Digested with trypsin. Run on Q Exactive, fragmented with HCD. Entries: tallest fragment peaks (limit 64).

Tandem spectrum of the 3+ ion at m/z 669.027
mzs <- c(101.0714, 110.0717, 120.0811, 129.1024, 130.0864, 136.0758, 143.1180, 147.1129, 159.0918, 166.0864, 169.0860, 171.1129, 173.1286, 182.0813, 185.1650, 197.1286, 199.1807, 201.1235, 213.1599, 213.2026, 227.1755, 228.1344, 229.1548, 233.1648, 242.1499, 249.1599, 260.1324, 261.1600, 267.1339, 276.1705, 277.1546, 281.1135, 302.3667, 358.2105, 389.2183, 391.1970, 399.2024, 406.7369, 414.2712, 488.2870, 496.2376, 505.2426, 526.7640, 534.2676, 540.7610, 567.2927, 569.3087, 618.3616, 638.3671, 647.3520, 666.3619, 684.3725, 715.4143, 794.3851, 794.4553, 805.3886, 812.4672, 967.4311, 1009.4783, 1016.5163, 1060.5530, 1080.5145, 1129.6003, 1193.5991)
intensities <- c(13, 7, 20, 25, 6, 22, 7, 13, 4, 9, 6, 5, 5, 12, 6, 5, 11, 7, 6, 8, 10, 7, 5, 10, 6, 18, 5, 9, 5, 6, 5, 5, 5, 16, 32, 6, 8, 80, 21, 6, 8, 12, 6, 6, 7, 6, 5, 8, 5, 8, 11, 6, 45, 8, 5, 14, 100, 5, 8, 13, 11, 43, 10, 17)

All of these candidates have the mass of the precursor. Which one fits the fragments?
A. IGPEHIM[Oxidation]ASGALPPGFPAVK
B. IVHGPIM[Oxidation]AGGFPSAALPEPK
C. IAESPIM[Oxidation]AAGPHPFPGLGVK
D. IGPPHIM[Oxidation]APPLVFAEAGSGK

Answer: A
Matched b and y ions per candidate: 16 for A, 5 for B, 1 for C and 2 for D.

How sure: 99%
Labelled peaks: 147.1129 is y1 | 414.2712 is y4 | 618.3616 is y6 | 715.4143 is y7 | 358.2105 is y7++ | 812.4672 is y8 | 406.7369 is y8++ | 171.1129 is b2 | 534.2676 is b5 | 647.3520 is b6 | 794.3851 is b7 | 1009.4783 is b10 | 505.2426 is b10++ | 1080.5145 is b11 | 540.7610 is b11++ | 1193.5991 is b12 | 129.1024 is y1-H2O | 130.0864 is y1-NH3 | 229.1548 is y2-NH3 | 496.2376 is b10-H2O++ | 1016.5163 is b11-CH4SO | 1129.6003 is b12-CH4SO | 143.1180 is a2 | 242.1499 is internal GAL | 399.2024 is internal PPGF | 567.2927 is internal PPGFPA | 569.3087 is internal PGFPAV | 110.0717 is imm. H | 120.0811 is imm. F